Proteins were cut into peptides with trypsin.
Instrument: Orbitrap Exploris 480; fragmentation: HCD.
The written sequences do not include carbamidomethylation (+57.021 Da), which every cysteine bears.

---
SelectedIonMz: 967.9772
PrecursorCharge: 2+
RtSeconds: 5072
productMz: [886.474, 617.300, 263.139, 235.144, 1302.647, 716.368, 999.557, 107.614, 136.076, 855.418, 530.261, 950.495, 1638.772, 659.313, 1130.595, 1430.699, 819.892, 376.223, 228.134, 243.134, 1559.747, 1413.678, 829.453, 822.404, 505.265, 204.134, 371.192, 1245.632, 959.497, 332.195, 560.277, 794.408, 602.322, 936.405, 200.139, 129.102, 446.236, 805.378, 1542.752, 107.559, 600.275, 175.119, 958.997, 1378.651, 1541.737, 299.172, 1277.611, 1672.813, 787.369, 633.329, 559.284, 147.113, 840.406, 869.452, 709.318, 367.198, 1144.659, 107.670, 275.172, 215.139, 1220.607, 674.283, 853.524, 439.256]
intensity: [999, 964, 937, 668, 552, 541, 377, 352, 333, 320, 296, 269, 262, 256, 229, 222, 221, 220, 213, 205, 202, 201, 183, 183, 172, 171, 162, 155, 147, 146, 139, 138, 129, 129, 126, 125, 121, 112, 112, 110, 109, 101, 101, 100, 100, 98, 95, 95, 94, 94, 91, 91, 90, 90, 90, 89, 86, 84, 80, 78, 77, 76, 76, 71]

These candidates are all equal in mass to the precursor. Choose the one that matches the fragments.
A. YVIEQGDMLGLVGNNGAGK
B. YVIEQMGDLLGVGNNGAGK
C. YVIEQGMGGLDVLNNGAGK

Choose A, YVIEQGDMLGLVGNNGAGK. b and y ions with a match: 22 for A, 19 for B and 15 for C.

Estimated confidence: 90%
Fragment ions: 129.102 is y1-H2O | 136.076 is imm. Y | 147.113 is y1 | 204.134 is y2 | 215.139 is int. IE-CO | 235.144 is a2 | 243.134 is int. IE | 263.139 is b2 | 275.172 is y3 | 332.195 is y4 | 371.192 is int. IEQ | 376.223 is b3 | 446.236 is y5 | 505.265 is b4 | 560.277 is y6 | 600.275 is y7-NH3 | 617.300 is y7 | 633.329 is b5 | 716.368 is y8 | 787.369 is b7-H2O | 805.378 is b7 | 829.453 is y9 | 869.452 is y10-NH3 | 886.474 is y10 | 936.405 is b8 | 999.557 is y11 | 1130.595 is y12 | 1245.632 is y13 | 1302.647 is y14 | 1413.678 is y15-NH3 | 1430.699 is y15 | 1541.737 is y16-H2O | 1542.752 is y16-H2O isotope | 1559.747 is y16